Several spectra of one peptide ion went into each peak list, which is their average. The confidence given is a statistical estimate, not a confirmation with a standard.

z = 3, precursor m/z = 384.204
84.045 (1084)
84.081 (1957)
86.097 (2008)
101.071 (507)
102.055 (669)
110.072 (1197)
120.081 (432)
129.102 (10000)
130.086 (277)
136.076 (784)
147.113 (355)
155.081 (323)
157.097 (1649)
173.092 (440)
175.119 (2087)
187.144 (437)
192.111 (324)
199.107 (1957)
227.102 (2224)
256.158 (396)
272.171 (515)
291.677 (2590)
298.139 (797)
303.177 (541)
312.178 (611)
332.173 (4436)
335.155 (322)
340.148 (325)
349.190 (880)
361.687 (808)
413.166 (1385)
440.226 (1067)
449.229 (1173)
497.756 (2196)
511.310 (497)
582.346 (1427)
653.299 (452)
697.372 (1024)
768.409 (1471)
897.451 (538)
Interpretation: GVPEAN[Deamidated]AKAHR (confidence 0.99)
Modified residues: deamidation on N6
Elemental formula: C48H79N17O16
Monoisotopic mass: 1149.5891 Da
Explained intensity: 81%
Protein: D-3-phosphoglycerate dehydrogenase (serA, P0A9T0)
Position in protein: 126-136
Protein's organism: Escherichia coli
Order not shown by the fragments: G1-V2, E4-A5
Ion assignments:
immonium E-18 84.045
immonium K-17 84.081
immonium E 102.055
immonium H 110.072
a(2) 129.102
b(2) 157.097
y(1) 175.119
y(3)^2+ 192.111
int(PE-28) 199.107
int(PE) 227.102
y(4)^2+ 256.158
y(5)^2+ 291.677
int(PEA) 298.139
y(2) 312.178
y(9)^3+ 332.173
y(6)^2+ 349.190
int(PEAN[Deamidated]) 413.166
y(8)-18^2+ 440.226
y(8)^2+ 449.229
y(9)^2+ 497.756
y(4) 511.310
y(5) 582.346
y(6) 697.372
y(8) 897.451

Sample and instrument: In terms of species, the sample is from Escherichia coli. These are HCD spectra.